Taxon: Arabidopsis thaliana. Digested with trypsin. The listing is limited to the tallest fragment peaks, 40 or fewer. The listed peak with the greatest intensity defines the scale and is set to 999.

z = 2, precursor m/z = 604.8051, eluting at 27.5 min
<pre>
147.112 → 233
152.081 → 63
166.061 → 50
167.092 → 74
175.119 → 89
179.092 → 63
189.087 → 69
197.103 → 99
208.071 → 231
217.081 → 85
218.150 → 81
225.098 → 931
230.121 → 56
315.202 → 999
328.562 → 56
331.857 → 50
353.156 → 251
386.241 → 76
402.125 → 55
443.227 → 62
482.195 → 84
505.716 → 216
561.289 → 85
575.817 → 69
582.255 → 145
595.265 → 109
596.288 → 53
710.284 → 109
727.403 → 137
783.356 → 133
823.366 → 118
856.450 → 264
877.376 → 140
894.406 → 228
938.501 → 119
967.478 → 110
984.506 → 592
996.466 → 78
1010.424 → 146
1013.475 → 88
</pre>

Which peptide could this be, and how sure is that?
SHQEGGNLAPAK 99%

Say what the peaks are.
147.112 y1; 197.103 a2; 218.150 y2; 225.098 b2; 315.202 y3; 353.156 b3; 386.241 y4; 482.195 b4; 561.289 y11²⁺; 596.288 prec-NH3²⁺; 710.284 b7; 727.403 y8; 823.366 b8; 856.450 y9; 877.376 b9-NH3; 894.406 b9; 967.478 y10-NH3; 984.506 y10

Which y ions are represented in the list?
y1, y2, y3, y4, y8, y9, y10 and y11.

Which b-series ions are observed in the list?
b2, b3, b4, b7, b8 and b9.

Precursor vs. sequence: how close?
Calculated m/z: 604.8046; error: +0.9 ppm.